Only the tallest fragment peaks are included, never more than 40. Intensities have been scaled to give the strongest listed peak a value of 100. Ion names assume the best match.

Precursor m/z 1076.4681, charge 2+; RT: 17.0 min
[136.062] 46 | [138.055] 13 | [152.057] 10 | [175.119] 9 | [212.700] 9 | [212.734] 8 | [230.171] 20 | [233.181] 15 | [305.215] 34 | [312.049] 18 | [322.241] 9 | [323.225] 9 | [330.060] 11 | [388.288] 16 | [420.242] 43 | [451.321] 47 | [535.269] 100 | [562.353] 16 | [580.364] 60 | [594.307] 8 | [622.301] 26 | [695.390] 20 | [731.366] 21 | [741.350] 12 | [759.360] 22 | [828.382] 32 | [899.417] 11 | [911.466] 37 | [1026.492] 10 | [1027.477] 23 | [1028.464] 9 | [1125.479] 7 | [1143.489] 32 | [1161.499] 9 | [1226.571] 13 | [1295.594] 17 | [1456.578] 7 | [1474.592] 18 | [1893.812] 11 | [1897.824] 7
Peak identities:
451.321	y_1
580.364	y_2
695.390	y_3
911.466	y_5
1026.492	y_6
1226.571	y_8
420.242	b_1
535.269	b_2
622.301	b_3
759.360	b_4
562.353	y_2-H2O
1295.594	y_9-H3PO4
741.350	b_4-H2O
828.382	b_5-H3PO4
899.417	b_6-H3PO4
1028.464	b_7-H3PO4
1143.489	b_8-H3PO4
1474.592	b_11-H3PO4
594.307	a_3
731.366	a_4
1027.477	prec-H3PO4++
305.215	tag ion
Candidate sequences:
1. (tmtpro)-DDSHS(ph)AEDSEDEK(tmtpro) (prob. 0.99)
Theoretical neutral mass: 2150.9138 Da
Measured neutral mass: 2150.922 Da

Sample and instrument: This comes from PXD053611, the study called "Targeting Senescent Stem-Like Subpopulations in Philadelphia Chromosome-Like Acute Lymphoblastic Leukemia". The biological source of the sample is Mus musculus. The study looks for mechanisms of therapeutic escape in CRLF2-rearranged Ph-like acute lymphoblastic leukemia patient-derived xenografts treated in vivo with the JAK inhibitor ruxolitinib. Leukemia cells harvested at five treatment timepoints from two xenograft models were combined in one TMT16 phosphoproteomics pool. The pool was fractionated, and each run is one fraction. The sample: run type: fraction series; material: leukemia cells from xenograft; health: CRLF2-rearranged Ph-like B-cell acute lymphoblastic leukemia; treatment: ruxolitinib in vivo; extract: TiO2 phosphopeptide enrichment; mixed channels: ruxolitinib 0, 3, 7, 28, 56 days in two xenograft models; fraction: 3. The proteins were cleaved with trypsin. Fragmentation was carried out by HCD, with Q Exactive HF as the instrument.